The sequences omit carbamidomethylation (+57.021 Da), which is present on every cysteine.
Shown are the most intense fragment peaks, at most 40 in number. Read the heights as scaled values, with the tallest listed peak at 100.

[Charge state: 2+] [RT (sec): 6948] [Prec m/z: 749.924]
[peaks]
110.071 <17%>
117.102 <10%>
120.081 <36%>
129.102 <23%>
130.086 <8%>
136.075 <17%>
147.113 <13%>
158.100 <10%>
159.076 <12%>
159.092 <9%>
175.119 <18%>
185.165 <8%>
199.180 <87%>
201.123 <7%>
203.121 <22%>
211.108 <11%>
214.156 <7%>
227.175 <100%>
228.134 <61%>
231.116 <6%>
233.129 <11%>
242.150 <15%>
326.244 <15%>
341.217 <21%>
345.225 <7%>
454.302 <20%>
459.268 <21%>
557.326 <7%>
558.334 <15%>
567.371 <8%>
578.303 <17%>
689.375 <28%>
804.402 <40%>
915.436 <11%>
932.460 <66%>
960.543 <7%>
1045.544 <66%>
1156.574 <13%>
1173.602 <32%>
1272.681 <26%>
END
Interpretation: LIVQLQDMVNGLR
Probability: 99%
PTMs: none; Chemical formula: C65H115N19O19S; Theoretical neutral mass: 1497.8337 Da; Bonds covered: 10 of 12; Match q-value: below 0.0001; Species: Nematostella vectensis; Measured neutral mass: 1497.833 Da; Order not fixed by the main ion series: G11-L12
Peak assignments: y1 = 175.119, y3 = 345.225, y4 = 459.268, y5 = 558.334, y6 = 689.375, y7 = 804.402, y8 = 932.460, y9 = 1045.544, y10 = 1173.602, y11 = 1272.681, b2 = 227.175, b3 = 326.244, b4 = 454.302, y8-NH3 = 915.436, y10-NH3 = 1156.574, y10-H2O++ = 578.303, a2 = 199.180, int MV-CO = 203.121, int QL-CO = 214.156, int VQ = 228.134, int MV = 231.116, int QL = 242.150, int IVQ = 341.217

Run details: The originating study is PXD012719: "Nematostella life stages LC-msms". The analysed material came from Nematostella vectensis. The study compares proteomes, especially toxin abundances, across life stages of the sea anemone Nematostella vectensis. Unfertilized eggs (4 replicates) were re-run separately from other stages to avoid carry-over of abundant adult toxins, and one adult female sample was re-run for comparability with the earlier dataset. The digesting enzyme was trypsin. MS instrument: Q Exactive | fragmentation: HCD.